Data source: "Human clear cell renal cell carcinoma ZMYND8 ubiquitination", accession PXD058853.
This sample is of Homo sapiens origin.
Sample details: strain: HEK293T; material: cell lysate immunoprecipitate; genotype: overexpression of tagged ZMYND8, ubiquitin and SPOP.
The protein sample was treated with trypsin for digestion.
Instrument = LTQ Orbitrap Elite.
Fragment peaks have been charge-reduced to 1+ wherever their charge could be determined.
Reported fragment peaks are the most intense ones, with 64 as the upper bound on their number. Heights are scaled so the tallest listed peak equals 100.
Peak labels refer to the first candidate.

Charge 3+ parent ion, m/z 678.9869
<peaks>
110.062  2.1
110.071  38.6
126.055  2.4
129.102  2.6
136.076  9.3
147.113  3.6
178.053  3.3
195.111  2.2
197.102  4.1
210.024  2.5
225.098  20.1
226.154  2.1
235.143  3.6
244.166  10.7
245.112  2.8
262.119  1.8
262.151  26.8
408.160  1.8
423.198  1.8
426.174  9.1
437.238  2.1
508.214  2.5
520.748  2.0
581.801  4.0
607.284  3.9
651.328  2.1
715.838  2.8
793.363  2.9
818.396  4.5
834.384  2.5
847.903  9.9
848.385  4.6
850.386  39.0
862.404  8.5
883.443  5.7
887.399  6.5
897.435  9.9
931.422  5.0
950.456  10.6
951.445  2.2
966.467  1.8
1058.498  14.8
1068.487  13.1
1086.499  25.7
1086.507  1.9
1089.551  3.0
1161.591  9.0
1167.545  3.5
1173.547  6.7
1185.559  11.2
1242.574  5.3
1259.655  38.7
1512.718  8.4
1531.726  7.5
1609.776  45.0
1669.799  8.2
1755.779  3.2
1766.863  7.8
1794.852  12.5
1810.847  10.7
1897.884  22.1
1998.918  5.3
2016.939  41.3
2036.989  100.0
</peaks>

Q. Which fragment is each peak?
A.
110.071 → imm. H
195.111 → int PP
197.102 → a2+
225.098 → b2+
262.119 → b5++
262.151 → y2+
408.160 → b4-H2O+
423.198 → b8-NH3++
426.174 → b4+
437.238 → int PPLE
508.214 → y4+
607.284 → y5+
793.363 → y6+
850.386 → y7+
862.404 → b8+
887.399 → b16++
931.422 → b9-H2O+
1058.498 → a10+
1068.487 → b10-H2O+
1086.499 → b10+
1086.507 → y9+
1167.545 → b11-H2O+
1173.547 → y10+
1185.559 → b11+
1242.574 → b12+
1512.718 → y13+
1609.776 → y14+
1755.779 → b16-H2O+
1810.847 → y16+
1897.884 → y17+

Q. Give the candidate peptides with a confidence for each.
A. HSSNPPLESHVGWVMDSR 99%